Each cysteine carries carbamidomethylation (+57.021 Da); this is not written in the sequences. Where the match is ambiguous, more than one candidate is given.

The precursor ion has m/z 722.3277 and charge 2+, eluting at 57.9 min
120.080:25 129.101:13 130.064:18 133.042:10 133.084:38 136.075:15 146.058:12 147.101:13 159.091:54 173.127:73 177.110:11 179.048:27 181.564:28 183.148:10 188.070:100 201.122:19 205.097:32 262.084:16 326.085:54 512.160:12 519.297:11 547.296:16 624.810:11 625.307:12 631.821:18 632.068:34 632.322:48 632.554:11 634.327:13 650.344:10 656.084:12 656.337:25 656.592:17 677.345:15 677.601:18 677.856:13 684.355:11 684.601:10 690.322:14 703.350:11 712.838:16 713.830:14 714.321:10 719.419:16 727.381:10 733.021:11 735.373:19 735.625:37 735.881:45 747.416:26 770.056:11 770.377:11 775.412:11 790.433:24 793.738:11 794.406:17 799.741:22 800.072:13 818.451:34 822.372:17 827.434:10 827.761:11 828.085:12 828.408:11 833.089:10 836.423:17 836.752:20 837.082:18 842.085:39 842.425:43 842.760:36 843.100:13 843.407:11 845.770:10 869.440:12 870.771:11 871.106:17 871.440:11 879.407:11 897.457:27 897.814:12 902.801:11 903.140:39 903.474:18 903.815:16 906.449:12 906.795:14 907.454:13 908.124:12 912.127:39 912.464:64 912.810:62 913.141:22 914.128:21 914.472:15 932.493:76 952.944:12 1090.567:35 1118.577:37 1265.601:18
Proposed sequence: GYRGISLANWM[Oxidation]C 0.99
Mods: oxidation on M11 | Chemical formula: C62H94N18O18S2 | Intensity explained: 20% | Cleavages seen: 7 of 11 | Protein: Lysozyme C (LYZ, P61626) | Residues: 37-48 | Taxon: Homo sapiens | Precursor neutral mass: 1442.641 Da | Order not fixed by the main ion series: G1-I5
Peak assignments: b9 at 932.493, y2 at 326.085, immonium W at 159.091, b10 at 1118.577, b8 at 818.451, y1 at 179.048, b7 at 747.416, b11 at 1265.601, b5 at 547.296, a7 at 719.419, y2-CH4SO at 262.084, immonium Y at 136.075, b9-H2O at 914.472, b6 at 634.327, y3 at 512.160, immonium C(cam) at 133.042

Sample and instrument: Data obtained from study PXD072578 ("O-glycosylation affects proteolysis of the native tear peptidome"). The analysed material came from Homo sapiens. Sample details: material: tear fluid; extract: endogenous peptides (10 kDa filtrate). The peptides under study were measured in the absence of a protease digestion step. Mass spectrometer Orbitrap Eclipse, fragmentation HCD.